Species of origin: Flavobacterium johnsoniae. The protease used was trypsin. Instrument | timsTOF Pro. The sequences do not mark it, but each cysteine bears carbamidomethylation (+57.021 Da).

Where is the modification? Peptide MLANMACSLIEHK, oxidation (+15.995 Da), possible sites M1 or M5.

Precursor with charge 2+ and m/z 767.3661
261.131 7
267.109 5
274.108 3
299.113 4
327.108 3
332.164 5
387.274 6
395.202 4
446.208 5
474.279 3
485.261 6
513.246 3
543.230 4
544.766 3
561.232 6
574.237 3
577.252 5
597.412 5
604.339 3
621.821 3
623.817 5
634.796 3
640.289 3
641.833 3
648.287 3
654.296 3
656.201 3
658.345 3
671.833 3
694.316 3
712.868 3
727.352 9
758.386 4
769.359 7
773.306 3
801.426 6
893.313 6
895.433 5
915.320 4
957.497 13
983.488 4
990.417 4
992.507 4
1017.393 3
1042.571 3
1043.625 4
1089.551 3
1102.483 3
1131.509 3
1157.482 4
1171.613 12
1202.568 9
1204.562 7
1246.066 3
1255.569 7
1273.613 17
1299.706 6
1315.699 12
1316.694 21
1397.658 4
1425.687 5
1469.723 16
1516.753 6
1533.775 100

Modified at M1: M[+15.9949]LANMACSLIEHK. M1, not M5, is consistent with b2 at 261.131, y10 at 1202.568 and y11 at 1273.613.

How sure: 0.99
Fragment ions:
261.131,b2
332.164,b3
395.202,y3-H2O
446.208,b4
544.766,y9++
577.252,b5
648.287,b6
694.316,b12++
957.497,y8
990.417,b9-H2O
1202.568,y10
1273.613,y11